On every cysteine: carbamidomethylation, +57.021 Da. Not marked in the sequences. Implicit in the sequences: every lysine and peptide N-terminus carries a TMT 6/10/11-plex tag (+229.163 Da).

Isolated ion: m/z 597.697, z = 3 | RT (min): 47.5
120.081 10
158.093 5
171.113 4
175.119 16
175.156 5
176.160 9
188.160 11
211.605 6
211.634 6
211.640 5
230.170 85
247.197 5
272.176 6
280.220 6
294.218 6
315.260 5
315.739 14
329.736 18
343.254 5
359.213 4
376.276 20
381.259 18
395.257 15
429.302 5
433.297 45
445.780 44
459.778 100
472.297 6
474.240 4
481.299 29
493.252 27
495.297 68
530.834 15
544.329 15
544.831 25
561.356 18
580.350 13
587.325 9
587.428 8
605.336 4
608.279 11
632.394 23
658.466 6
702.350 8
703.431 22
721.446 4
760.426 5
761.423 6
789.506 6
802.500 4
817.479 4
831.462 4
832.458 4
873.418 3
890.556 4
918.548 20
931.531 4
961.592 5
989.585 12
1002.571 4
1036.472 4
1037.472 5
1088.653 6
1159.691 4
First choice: KAMEAVAAQGK
P(correct): 0.99
Formula: C70[13C]12H142N17[15N]3O21S; Explained intensity: 62%; Cleavages seen: 10 of 10; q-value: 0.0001; Precursor neutral mass: 1790.069 Da; Residues whose order the peaks leave open: none
What each peak is: b4^2 at 459.778, whole tag at 230.170, b5^2 at 495.297, y2 at 433.297, b6^2 at 544.831, y4 at 632.394, y5 at 703.431, b4 at 918.548, y1 at 376.276, b2^2 at 329.736, y3 at 561.356, b3^2 at 395.257, y3-17 at 544.329, b7^2 at 580.350, b5 at 989.585, b1 at 587.428, b1^2 at 294.218, b3 at 789.506, b2 at 658.466, b6 at 1088.653, a5 at 961.592, a4 at 890.556, internal-AV at 171.113, b7 at 1159.691, y6 at 802.500, y8 at 1002.571

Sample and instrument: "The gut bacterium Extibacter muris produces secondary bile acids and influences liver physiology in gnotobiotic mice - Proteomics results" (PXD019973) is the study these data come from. The sample was obtained from Mus musculus. For digestion, trypsin was used. Instrument | Q Exactive HF.